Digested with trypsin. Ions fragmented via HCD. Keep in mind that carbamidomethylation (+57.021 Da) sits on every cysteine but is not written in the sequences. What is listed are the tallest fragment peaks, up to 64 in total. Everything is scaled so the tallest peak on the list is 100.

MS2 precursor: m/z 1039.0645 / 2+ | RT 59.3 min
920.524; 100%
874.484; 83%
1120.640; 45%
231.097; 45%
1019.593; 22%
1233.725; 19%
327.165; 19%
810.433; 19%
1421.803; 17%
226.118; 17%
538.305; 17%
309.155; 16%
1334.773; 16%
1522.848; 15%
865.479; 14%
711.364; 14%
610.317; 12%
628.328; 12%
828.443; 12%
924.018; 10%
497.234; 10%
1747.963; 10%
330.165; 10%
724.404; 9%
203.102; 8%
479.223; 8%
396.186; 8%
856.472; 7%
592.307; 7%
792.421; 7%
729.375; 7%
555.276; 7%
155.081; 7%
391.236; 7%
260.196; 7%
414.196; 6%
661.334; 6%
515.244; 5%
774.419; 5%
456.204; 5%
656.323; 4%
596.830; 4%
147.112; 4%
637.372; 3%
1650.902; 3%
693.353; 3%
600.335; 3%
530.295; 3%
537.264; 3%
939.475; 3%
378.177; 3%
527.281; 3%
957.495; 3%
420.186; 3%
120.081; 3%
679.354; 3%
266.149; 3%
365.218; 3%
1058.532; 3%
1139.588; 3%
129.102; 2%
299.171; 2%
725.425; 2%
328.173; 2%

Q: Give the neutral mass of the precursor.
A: Multiplying (m/z − 1.00728) by 2 gives a neutral mass of 2076.114 Da.

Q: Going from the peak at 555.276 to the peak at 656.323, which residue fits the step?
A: Gap 101.047: threonine (T), residue mass 101.048.

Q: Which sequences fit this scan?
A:
  TEVPGATSTLTVPVSVFMLK | 0.99

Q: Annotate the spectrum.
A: 120.08 is F immonium; 129.10 is y1-H2O; 147.11 is y1; 155.08 is int(PG); 203.10 is a2; 226.12 is int(PGA); 231.10 is b2; 260.20 is y2; 327.17 is int(PGAT); 330.17 is b3; 391.24 is y3; 414.20 is int(PGATS); 515.24 is int(PGATST); 527.28 is a6; 530.30 is int(PVSVF); 537.26 is b6-H2O; 538.31 is y4; 555.28 is b6; 628.33 is a7; 637.37 is y5; 656.32 is b7; 661.33 is int(PVSVFM); 724.40 is y6; 865.48 is y17-H2O^2; 874.48 is y17^2; 920.52 is y8; 924.02 is y18^2; 939.48 is b10-H2O; 1019.59 is y9; 1058.53 is b11; 1120.64 is y10; 1139.59 is b12-H2O; 1233.73 is y11; 1334.77 is y12; 1421.80 is y13; 1522.85 is y14; 1650.90 is y16; 1747.96 is y17

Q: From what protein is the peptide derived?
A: Protein FAM171B (FAM171B, Q6P995), residues 67 to 86.

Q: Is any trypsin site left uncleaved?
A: Zero missed sites.